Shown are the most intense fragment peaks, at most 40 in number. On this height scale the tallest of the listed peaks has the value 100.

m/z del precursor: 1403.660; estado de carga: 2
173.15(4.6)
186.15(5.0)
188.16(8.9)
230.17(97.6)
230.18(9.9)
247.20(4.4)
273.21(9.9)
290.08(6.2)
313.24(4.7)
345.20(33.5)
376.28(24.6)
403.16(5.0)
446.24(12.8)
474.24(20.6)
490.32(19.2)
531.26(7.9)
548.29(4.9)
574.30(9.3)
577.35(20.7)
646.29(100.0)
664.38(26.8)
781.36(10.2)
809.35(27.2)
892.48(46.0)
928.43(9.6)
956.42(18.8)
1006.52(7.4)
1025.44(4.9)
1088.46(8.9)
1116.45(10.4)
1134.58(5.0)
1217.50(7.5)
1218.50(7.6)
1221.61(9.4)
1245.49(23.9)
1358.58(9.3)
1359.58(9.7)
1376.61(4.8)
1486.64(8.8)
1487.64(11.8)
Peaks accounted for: y1 = 376.28, y2 = 490.32, y3 = 577.35, y4 = 664.38, y6 = 892.48, y7 = 1006.52, y9 = 1134.58, y10 = 1221.61, b1 = 345.20, b2 = 474.24, b3 = 531.26, b4 = 646.29, b5 = 809.35, b6 = 956.42, b7 = 1116.45, b8 = 1245.49, b9 = 1358.58, b10 = 1486.64, a2 = 446.24, a5 = 781.36, a6 = 928.43, a7 = 1088.46, a8 = 1217.50, int C[Carbamidomethyl]E = 290.08, int C[Carbamidomethyl]EL = 403.16, whole tag = 230.17, a8 isotope = 1218.50, b9 isotope = 1359.58, b10 isotope = 1487.64
ID: [TMT6plex]-DEGDYFC[Carbamidomethyl]ELQVSGANPMSSNK[TMT6plex], probability 99%
Modifications: a TMT 6/10/11-plex tag on the N-terminus, carbamidomethylation on C7 and a TMT 6/10/11-plex tag on K21 | Elemental formula: C113[13C]8H186N28[15N]2O42S2 | Monoisotopic mass: 2805.2991 Da | Share of listed intensity explained: 89% | Bond coverage: 18 of 20 | From protein: Thy-1 membrane glycoprotein (Thy1, P01831) | Species: Mus musculus | Residues whose order the peaks leave open: G13-A14, P16-M17

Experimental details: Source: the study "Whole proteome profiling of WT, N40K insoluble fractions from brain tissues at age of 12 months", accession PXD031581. The sample originates from Mus musculus. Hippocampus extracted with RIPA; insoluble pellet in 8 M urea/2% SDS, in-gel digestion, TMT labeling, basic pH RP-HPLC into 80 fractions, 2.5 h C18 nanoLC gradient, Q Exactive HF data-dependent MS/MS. Experimental condition: run type: fraction series; material: hippocampus; time: 12 months of age; extract: RIPA-insoluble fraction (8 M urea, 2% SDS); tmt mix: wild type and N40K transgenic; fraction: 33. Digestion of the proteins employed trypsin. Fragmentation: HCD; instrument: Q Exactive HF.